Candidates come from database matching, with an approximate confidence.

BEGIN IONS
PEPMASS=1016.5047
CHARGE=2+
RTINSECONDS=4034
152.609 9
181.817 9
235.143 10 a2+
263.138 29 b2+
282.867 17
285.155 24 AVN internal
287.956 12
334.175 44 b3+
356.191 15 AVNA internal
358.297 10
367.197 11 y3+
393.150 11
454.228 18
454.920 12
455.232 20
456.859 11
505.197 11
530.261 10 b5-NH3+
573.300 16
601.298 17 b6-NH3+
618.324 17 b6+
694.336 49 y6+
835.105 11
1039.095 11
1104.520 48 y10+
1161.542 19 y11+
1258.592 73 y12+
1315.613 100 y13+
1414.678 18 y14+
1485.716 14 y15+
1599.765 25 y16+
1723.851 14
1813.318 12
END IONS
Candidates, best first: {"VYAVNAVGPGPPSEPTEGYK": "very strong, 99%"}
PTMs: none
Formula: C92H138N22O30
Mass error: -0.0 ppm
Cleavages seen: 11 of 19
From protein: Neural cell adhesion molecule L1-like protein (LOC115585484, A0A671VY04)
Species: Sparus aurata
Order not shown by the fragments: V1-Y2, P11-E14, P15-E17, G18-K20

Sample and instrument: The material is from Sparus aurata. Sample conditions: material: skin mucus; treatment: hypoxia. The protein sample was treated with trypsin for digestion. Mass spectrometer: Q Exactive.